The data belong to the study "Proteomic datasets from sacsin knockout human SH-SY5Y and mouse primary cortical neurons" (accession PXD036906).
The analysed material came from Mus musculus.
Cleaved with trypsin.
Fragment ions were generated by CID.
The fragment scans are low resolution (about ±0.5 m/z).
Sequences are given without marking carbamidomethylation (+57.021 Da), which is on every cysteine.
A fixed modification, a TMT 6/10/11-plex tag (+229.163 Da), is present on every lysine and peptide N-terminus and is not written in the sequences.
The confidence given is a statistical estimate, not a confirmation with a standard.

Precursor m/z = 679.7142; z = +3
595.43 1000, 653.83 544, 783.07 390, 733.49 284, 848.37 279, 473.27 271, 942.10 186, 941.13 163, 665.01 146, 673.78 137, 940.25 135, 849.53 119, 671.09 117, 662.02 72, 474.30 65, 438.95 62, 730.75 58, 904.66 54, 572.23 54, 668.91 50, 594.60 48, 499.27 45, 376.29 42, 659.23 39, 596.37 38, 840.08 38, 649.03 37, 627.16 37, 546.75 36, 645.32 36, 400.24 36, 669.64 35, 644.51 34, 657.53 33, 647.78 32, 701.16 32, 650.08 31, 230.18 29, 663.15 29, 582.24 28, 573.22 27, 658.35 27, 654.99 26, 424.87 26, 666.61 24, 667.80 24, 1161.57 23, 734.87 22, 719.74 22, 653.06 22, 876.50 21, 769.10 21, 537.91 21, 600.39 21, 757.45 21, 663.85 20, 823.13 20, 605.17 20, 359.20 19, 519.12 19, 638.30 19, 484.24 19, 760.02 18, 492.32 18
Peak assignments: y1 at 376.29; y2 at 473.27; y5^2 at 424.87; y8 at 1161.57; y10^2 at 840.08; b2 at 519.12; b3 at 876.50; b5^2 at 537.91; b6^2 at 595.43; b7^2 at 668.91; b8^2 at 733.49; b9^2 at 783.07; y5 or a3 at 848.37; precursor-H2O^3 at 673.78; y2 M+1 at 474.30
Likeliest peptide: ECKPTDFEVPK
P(correct): 99%
Modifications: only the fixed ones | Formula: C83[13C]12H152N17[15N]3O26S | Calculated mass: 2036.1221 Da | Mass error: -0.7 ppm | Bond coverage: 9 of 10 | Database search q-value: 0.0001 | Species: Mus musculus